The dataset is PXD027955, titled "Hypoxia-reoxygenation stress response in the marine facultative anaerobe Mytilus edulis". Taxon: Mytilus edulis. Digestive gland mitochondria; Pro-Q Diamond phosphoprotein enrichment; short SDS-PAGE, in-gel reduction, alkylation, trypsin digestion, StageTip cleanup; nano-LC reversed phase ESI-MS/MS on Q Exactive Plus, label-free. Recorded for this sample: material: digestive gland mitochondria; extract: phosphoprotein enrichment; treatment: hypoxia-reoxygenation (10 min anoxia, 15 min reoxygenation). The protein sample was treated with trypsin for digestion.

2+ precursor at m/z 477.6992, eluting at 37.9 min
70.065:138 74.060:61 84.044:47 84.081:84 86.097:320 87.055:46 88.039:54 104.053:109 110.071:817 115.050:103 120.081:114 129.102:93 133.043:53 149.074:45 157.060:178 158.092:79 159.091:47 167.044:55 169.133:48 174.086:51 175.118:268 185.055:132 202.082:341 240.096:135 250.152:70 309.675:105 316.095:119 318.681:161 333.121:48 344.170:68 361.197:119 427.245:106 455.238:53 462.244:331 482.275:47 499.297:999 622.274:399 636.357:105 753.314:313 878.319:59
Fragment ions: 74.060 Imm-T, 87.055 Imm-N, 104.053 Imm-M, 133.043 Imm-C(cam), 158.092 y1-NH3, 159.091 Imm-W, 174.086 a2, 175.118 y1, 185.055 b2-NH3, 202.082 b2, 316.095 b3-NH3, 333.121 b3, 344.170 y2-NH3, 361.197 y2, 462.244 y3, 622.274 y4, 753.314 y5
Candidate: SNMC[Carbamidomethyl]TWR
Confidence: high
Formula: C38H59N13O12S2
Precursor mass error: -1.0 ppm
Share of listed intensity explained: 40%
Protein's organism: Mytilus edulis